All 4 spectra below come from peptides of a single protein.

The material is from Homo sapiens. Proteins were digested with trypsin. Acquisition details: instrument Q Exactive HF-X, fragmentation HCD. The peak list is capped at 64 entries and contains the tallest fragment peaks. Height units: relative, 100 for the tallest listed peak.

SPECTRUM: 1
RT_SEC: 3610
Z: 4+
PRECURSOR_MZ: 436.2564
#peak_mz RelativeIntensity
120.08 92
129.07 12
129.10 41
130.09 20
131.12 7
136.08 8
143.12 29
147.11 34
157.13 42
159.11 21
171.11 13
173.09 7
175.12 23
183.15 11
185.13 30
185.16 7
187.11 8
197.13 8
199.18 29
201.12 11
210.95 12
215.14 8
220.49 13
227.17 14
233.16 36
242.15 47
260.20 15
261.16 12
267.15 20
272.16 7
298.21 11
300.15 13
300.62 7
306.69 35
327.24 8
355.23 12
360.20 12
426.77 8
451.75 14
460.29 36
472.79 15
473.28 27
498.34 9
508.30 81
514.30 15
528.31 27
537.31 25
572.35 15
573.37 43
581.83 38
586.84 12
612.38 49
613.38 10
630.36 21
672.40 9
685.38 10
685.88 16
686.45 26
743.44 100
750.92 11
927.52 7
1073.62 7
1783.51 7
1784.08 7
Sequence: AGLLQSVEAEKDKILK
Estimated confidence: near certain, 99%
Annotation:
mz,ion
147.11,y1 +K
260.20,y2 +L
472.79,y8(2+)
1073.62,y9 +E
537.31,y9(2+)
586.84,y10(2+) +V
630.36,y11(2+) +S
750.92,y13(2+) +LQ
129.07,b2 +AG
242.15,b3 +L
355.23,b4 +L
129.10,y1-H2O
130.09,y1-NH3
528.31,y9-H2O(2+)
685.88,y12-NH3(2+)
327.24,a4
300.15,internal-VEA

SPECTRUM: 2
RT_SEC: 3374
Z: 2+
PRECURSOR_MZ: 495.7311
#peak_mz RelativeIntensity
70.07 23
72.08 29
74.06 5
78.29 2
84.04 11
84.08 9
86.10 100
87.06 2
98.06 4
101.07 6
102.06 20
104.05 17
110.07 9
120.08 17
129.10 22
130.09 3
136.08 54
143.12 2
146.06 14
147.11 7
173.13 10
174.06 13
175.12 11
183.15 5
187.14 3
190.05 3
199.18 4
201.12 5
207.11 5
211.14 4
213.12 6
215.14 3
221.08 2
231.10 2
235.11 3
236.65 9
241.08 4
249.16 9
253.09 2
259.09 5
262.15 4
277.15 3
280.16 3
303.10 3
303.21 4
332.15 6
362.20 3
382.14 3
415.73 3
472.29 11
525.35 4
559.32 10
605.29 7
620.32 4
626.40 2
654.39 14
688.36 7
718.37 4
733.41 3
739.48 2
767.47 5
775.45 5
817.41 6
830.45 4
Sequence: (ac)-MEESPLSR
Estimated confidence: near certain, 99%
Annotation:
mz,ion
175.12,y1 +R
262.15,y2 +S
472.29,y4 +PL
236.65,y4(2+)
559.32,y5 +S
280.16,y5(2+)
688.36,y6 +E
817.41,y7 +E
174.06,b1 +(ac)-M
303.10,b2 +E
146.06,a1
70.07,imm P
84.04,imm E-H2O
86.10,imm L/I
102.06,imm E
104.05,imm M

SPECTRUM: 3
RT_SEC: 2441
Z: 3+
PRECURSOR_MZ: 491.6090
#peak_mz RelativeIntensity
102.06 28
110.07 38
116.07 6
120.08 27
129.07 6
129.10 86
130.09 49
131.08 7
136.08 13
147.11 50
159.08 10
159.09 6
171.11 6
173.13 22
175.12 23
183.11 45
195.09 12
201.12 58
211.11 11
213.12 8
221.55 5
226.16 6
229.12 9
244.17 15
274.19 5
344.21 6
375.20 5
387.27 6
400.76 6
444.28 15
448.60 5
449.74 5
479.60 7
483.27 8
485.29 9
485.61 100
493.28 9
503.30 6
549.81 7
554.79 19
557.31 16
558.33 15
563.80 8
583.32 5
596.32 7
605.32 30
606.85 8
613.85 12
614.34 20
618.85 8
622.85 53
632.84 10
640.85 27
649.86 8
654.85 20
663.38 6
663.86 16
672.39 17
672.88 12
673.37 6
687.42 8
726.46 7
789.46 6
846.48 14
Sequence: EVELDRLRDTVK
Estimated confidence: near certain, 98%
Annotation:
mz,ion
147.11,y1 +K
444.28,y7(2+)
558.33,y9(2+) +LD
622.85,y10(2+) +E
672.39,y11(2+) +V
448.60,y11(3+)
229.12,b2 +EV
563.80,b9(2+)
663.86,b11(2+) +TV
129.10,y1-H2O
130.09,y1-NH3
493.28,y8-NH3(2+)
613.85,y10-H2O(2+)
614.34,y10-NH3(2+)
663.38,y11-H2O(2+)
211.11,b2-H2O
554.79,b9-H2O(2+)
605.32,b10-H2O(2+)
654.85,b11-H2O(2+)
102.06,a1
201.12,a2
485.61,parent-H2O(3+)

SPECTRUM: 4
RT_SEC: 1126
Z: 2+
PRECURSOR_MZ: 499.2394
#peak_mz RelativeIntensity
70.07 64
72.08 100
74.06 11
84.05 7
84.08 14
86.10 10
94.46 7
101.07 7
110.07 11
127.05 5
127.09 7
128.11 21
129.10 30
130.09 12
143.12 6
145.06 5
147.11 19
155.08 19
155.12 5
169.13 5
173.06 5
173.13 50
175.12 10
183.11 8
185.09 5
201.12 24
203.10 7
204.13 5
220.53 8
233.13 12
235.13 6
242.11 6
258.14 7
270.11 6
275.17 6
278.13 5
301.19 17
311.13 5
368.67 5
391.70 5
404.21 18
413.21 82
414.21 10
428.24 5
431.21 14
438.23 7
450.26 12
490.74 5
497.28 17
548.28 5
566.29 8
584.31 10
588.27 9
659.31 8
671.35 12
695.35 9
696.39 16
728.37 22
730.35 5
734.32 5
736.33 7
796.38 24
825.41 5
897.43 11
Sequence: GDPGSSPAGPR
Estimated confidence: near certain, 99%
Annotation:
mz,ion
175.12,y1 +R
497.28,y5
584.31,y6 +S
671.35,y7 +S
728.37,y8 +G
825.41,y9 +P
413.21,y9(2+)
173.06,b2 +GD
270.11,b3 +P
404.21,y9-H2O(2+)
145.06,a2
242.11,a3
70.07,imm P
Likely co-fragmented peptide: VTTEQYQK/2 at m/z 498.75, with y1 147.11, b2 201.12, y2 275.17, y3 438.23, y4 566.29, y6 796.38, y7 897.43

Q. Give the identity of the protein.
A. Calcium-binding and coiled-coil domain-containing protein 1 (CALCOCO1, Q9P1Z2).

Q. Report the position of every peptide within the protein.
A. MEESPLSR (1-8), EVELDRLRDTVK (248-259), AGLLQSVEAEKDKILK (413-428), GDPGSSPAGPR (558-568).

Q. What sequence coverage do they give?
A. 47 of 691 amino acid residues (7%).